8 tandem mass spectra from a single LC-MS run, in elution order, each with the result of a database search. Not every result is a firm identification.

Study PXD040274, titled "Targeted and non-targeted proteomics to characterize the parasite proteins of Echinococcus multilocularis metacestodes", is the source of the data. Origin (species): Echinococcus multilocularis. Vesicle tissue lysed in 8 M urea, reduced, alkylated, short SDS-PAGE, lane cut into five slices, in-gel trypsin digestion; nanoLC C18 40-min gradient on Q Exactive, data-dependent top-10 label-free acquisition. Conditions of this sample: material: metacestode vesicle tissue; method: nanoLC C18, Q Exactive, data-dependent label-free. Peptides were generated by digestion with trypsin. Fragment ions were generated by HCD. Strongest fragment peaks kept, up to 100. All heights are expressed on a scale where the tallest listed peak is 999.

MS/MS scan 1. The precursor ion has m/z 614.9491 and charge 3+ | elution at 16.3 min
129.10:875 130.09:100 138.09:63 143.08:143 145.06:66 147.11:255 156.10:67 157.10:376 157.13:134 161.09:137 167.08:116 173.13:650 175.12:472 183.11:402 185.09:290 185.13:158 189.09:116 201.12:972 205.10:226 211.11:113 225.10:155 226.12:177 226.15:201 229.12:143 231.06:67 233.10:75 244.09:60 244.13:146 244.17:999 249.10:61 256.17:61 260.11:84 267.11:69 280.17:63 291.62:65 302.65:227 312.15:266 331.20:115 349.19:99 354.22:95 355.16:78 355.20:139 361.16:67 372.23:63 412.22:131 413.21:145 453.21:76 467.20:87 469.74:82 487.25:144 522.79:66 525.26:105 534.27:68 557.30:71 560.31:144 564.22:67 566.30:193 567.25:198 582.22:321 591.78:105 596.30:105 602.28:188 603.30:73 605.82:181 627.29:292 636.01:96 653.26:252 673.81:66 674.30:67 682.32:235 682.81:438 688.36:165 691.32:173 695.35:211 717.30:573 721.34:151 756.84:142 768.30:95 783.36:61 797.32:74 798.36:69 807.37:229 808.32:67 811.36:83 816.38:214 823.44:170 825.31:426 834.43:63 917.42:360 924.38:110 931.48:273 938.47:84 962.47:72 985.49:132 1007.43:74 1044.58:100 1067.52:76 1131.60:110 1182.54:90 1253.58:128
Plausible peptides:
1. EVTMQADEDKKNYDR via the M+1 peak (near certain)
Fragment matches: a_2 (201.12) | y_1 (175.12) | y_11-NH3²⁺ (682.81) | y_10²⁺ (627.29) | b_3-H2O (312.15) | y_11-H2O²⁺ (682.32) | y_13²⁺ (807.37) | y_5 (695.35) | y_4 (567.25) | y_11²⁺ (691.32) | y_6 (823.44) | b_2 (229.12) | y_12²⁺ (756.84) | y_6²⁺ (412.22) | y_10 (1253.58) | b_2-H2O (211.11) | y_9²⁺ (591.78) | y_8-H2O²⁺ (525.26) | y_9 (1182.54) | y_7 (938.47) | y_7²⁺ (469.74) | y_3 (453.21) | y_8 (1067.52) | y_13-H2O²⁺ (798.36) | y_8²⁺ (534.27) | internal TMQ (361.16) | internal DKK (372.23)

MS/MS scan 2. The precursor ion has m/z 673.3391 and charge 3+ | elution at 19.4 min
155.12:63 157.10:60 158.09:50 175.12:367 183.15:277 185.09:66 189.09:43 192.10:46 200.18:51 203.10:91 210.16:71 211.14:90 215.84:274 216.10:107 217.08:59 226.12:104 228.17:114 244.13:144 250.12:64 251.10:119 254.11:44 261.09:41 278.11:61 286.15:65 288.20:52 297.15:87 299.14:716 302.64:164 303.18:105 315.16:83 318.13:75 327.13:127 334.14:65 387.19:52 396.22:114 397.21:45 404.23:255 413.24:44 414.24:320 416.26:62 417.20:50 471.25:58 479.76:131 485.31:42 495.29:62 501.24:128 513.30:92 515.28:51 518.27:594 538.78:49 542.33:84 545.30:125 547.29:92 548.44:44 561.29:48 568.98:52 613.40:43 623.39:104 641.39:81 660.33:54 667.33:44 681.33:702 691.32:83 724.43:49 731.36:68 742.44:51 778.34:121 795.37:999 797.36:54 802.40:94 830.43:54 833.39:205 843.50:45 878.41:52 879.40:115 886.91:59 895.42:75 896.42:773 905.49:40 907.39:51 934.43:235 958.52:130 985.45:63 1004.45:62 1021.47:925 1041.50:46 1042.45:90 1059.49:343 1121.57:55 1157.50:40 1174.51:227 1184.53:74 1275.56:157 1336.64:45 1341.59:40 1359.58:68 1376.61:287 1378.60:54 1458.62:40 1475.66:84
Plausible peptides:
1. KVADKVTTDYTNYNTQR via the M+1 peak (near certain)
Fragment matches: y_6 (795.37) | y_7 (896.42) | y_5 (681.33) | y_4 (518.27) | y_1 (175.12) | y_8 (1059.49) | b_4 (414.24) | y_11 (1376.61) | y_3 (404.23) | y_9 (1174.51) | y_10 (1275.56) | internal DK (244.13) | b_9²⁺ (479.76) | b_9 (958.52) | y_4-NH3 (501.24) | y_6-NH3 (778.34) | y_7-NH3 (879.40) | b_4-H2O (396.22) | b_2 (228.17) | internal TN (216.10) | y_2 (303.18) | b_6-H2O (623.39) | y_13²⁺ (802.40) | internal TT (203.10) | b_2-NH3 (211.14) | y_8-NH3 (1042.45) | y_12 (1475.66) | b_5 (542.33) | internal ADK (315.16) | b_6 (641.39) | internal TTD (318.13) | y_15²⁺ (895.42) | b_2-H2O (210.16) | y_11-NH3 (1359.58) | internal TT-H2O (185.09) | y_2-NH3 (286.15) | internal NY-CO (250.12) | internal NY (278.11) | internal TD (217.08) | y_15-NH3²⁺ (886.91) | b_9-NH3²⁺ (471.25) | b_10 (1121.57) | b_12-NH3²⁺ (660.33) | y_7-H2O (878.41) | y_3-NH3 (387.19) | b_7 (742.44) | a_2 (200.18) | internal VTTD (417.20) | y_1-NH3 (158.09) | b_7-H2O (724.43) | b_10²⁺ (561.29) | b_8 (843.50) | b_4-NH3 (397.21) | b_8-H2O²⁺ (413.24) | precursor-NH3³⁺ (667.33) | a_6 (613.40) | internal TD-CO (189.09) | y_9-NH3 (1157.50)

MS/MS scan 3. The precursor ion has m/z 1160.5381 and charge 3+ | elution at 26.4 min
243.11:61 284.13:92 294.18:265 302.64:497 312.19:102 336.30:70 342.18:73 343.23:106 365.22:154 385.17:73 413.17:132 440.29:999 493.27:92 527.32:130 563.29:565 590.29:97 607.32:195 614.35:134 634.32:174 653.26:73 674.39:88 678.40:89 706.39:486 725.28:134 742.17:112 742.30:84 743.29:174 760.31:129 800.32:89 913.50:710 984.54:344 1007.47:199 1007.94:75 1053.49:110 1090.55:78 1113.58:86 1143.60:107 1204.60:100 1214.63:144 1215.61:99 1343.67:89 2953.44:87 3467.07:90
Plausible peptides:
1. TAEGEGTNPPVAGAN[Deamidated]VPEGEGSNETEAPTTSSPPVK (toss-up)
2. TAEGEGTNPPVAGANVPEGEGSNETEAPTTSSPPVK via the M+1 peak (long shot)
The 1 Da shift has two readings: isotope or deamidation.
Fragment matches for the leading candidate: y_4 (440.29) | y_9 (913.50) | y_10 (984.54) | internal PPV (294.18) | y_20²⁺ (1007.47) | b_8-NH3 (743.29) | internal PPVA (365.22) | y_12 (1214.63) | y_6 (614.35) | internal PEGE (413.17) | y_5 (527.32) | b_8 (760.31) | b_11 (1053.49) | y_3 (343.23) | b_3-H2O (284.13) | y_13 (1343.67) | y_11 (1113.58) | b_8-H2O (742.30)

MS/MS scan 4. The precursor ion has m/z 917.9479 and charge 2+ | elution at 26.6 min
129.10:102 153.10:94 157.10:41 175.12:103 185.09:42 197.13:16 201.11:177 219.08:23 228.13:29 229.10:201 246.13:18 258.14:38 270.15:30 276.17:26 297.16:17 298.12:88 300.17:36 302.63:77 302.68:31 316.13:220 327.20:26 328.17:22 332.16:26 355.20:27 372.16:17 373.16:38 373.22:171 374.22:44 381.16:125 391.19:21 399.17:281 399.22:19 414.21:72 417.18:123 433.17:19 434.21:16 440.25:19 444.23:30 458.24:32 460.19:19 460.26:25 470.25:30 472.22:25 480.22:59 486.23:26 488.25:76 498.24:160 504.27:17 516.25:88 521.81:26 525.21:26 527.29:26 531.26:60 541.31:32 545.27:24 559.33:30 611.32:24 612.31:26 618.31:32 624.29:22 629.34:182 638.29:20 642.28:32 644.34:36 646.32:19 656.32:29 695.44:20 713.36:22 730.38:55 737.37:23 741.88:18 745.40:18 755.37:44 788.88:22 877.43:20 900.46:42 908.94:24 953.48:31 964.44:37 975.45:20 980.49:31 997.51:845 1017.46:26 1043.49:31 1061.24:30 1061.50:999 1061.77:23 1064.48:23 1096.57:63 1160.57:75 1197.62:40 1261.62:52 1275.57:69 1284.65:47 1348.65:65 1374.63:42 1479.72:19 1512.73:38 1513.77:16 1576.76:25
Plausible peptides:
1. SGIPMSTVPSM[Oxidation]TPGTAQR via the M+1 peak (near certain)
Fragment matches: y_10 (1061.50) | y_10-CH4SO (997.51) | internal PMS (316.13) | y_6 (629.34) | internal PMST (417.18) | y_1 (175.12) | internal PMS-H2O (298.12) | internal PMSTV (516.25) | y_11 (1160.57) | y_13 (1348.65) | y_11-CH4SO (1096.57) | y_10²⁺ (531.26) | y_7 (730.38) | y_12 (1261.62) | y_13-CH4SO (1284.65) | b_8-H2O (755.37) | y_3 (374.22) | y_9-CH4SO (900.46) | y_12-CH4SO (1197.62) | b_3 (258.14) | y_9 (964.44) | y_4-NH3 (458.24) | y_10-H2O (1043.49) | b_4 (355.20) | y_6-NH3 (612.31) | b_5 (486.23) | a_4 (327.20) | y_15 (1576.76) | y_6-H2O (611.32) | precursor-NH3²⁺ (908.94) | y_7-NH3 (713.36) | y_15²⁺ (788.88) | y_8 (877.43) | internal PSM[Oxidation]T (433.17) | y_14 (1479.72)

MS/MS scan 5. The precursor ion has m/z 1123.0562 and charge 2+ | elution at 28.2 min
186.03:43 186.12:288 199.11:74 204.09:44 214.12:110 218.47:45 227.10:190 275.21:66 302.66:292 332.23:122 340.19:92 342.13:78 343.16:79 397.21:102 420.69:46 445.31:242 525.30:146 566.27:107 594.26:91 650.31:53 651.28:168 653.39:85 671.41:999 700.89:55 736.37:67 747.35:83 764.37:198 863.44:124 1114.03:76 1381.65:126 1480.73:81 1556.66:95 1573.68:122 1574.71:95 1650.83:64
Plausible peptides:
1. NVENHGLVGNNFYDPELGKK via the M+1 peak (near certain)
Fragment matches: y_6 (671.41) | a_2 (186.12) | y_4 (445.31) | b_7 (764.37) | internal PE (227.10) | b_6 (651.28) | internal PELGK (525.30) | b_8 (863.44) | y_3 (332.23) | b_14 (1573.68) | b_2 (214.12) | internal PELG (397.21) | b_14-NH3 (1556.66) | internal PEL (340.19) | b_5 (594.26) | y_6-H2O (653.39) | b_7-NH3 (747.35) | y_13 (1480.73) | b_3 (343.16) | precursor-NH3²⁺ (1114.03) | internal PE-CO (199.11) | a_7 (736.37) | y_2 (275.21) | y_15 (1650.83)

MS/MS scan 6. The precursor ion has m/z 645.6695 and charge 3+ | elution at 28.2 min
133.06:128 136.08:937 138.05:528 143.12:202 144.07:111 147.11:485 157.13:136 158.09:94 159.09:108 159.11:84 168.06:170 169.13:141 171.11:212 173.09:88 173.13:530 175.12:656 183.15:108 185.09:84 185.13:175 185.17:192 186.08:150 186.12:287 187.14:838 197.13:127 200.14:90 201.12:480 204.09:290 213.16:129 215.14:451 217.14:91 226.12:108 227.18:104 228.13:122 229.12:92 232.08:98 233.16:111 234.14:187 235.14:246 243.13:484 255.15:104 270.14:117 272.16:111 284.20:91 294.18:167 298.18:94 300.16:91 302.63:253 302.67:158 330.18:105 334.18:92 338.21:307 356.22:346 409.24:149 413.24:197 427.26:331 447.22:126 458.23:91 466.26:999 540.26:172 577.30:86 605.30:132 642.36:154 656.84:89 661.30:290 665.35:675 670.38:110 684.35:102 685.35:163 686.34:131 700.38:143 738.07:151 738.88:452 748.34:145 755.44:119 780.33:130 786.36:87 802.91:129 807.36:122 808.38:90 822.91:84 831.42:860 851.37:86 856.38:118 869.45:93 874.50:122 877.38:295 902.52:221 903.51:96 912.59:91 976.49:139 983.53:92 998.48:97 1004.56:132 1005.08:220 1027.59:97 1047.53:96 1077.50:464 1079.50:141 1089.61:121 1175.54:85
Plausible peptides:
1. SGKGQFPVSDVRLEMQR via the M+1 peak (very likely)
Fragment matches: y_7²⁺ (466.26) | y_14²⁺ (831.42) | y_11²⁺ (665.35) | y_1 (175.12) | y_12²⁺ (738.88) | b_7-H2O 13C (685.35) | b_6 (605.30) | y_13²⁺ (802.91) | b_4 (330.18) | b_3-H2O (255.15) | b_7-H2O (684.35) | y_1-NH3 (158.09) | b_5 (458.23) | y_11-NH3²⁺ (656.84) | y_14-NH3²⁺ (822.91)

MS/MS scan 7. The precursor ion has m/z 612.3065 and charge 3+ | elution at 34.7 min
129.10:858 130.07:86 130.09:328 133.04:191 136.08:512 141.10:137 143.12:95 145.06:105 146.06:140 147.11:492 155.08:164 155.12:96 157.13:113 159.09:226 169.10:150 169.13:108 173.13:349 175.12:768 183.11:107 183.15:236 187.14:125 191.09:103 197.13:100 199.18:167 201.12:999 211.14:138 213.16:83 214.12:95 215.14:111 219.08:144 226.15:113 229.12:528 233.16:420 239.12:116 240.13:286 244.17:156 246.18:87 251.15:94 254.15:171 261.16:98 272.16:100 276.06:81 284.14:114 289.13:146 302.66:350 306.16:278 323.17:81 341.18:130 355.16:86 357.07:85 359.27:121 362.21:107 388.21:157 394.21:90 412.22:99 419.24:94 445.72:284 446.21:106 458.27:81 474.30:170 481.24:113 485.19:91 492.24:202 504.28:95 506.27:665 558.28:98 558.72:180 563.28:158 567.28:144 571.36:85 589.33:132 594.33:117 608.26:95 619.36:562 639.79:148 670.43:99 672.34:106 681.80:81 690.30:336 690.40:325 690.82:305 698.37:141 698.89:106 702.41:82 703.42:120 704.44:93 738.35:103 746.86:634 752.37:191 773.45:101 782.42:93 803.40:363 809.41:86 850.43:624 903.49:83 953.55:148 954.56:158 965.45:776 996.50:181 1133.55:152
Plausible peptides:
1. LFTEHSFDHDFVLVK via the M+1 peak (long shot)
2. DLILTC[Carbamidomethyl]LDDRDESIR via the M+1 peak (long shot)
The fragments do not clearly separate these candidates.
Fragment matches for the leading candidate: y_1-H2O (129.10) | y_1 (147.11) | a_2 (233.16) | y_1-NH3 (130.09) | y_3 (359.27) | y_6-H2O 13C (703.42) | b_3 (362.21) | y_11²⁺ (672.34) | b_12²⁺ (738.35) | b_2 (261.16) | y_2 (246.18) | y_6-H2O (702.41)

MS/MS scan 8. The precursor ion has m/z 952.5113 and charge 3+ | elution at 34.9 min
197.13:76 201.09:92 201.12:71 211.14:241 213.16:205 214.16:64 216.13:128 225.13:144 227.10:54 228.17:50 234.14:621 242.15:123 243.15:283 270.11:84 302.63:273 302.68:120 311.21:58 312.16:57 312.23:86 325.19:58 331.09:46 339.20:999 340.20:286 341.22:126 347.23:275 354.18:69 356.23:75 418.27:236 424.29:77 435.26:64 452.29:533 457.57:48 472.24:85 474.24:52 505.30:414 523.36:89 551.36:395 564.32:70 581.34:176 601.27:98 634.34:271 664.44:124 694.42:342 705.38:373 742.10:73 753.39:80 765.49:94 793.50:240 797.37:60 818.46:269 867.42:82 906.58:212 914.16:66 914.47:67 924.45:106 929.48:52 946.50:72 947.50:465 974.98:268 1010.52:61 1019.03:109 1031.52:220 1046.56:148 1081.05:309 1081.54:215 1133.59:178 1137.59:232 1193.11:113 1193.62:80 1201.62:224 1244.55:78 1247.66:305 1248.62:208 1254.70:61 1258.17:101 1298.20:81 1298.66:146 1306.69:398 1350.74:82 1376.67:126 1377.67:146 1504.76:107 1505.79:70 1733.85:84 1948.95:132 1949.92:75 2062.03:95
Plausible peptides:
1. GGKPIQIVITNGGDKENSVELAESALSK via the M+1 peak (near certain)
Fragment matches: b_7-NH3²⁺ (339.20) | y_2 (234.14) | internal PIQI (452.29) | y_9 (947.50) | y_5 (505.30) | y_25²⁺ (1306.69) | internal PIQIV (551.36) | y_7 (705.38) | b_7 (694.42) | y_21²⁺ (1081.05) | y_12 (1247.66) | b_4 (340.20) | b_3 (243.15) | y_3 (347.23) | y_6 (634.34) | y_8 (818.46) | y_19²⁺ (974.98) | internal PI (211.14) | b_8 (793.50) | y_4 (418.27) | y_22²⁺ (1137.59) | y_23²⁺ (1201.62) | y_20²⁺ (1031.52) | b_9 (906.58) | internal IV (213.16) | y_11 (1133.59) | b_6 (581.34) | y_10 (1046.56) | y_13 13C (1377.67) | b_3-H2O (225.13) | y_19 (1948.95) | y_2-H2O (216.13) | y_13 (1376.67) | internal QIV (341.22) | internal PIQIVI (664.44) | internal IQ (242.15) | y_23-NH3²⁺ (1193.11) | b_20²⁺ (1019.03) | y_18²⁺ (924.45) | y_24²⁺ (1258.17) | y_20 (2062.03) | internal AE (201.09) | y_17 (1733.85) | y_17²⁺ (867.42) | b_14 (1350.74) | y_25-NH3²⁺ (1298.20) | precursor-NH3³⁺ (946.50) | y_4-NH3²⁺ (201.12) | b_6-NH3 (564.32) | y_26³⁺ (914.16) | internal IQ-CO (214.16) | b_20-NH3²⁺ (1010.52) | y_9-H2O (929.48)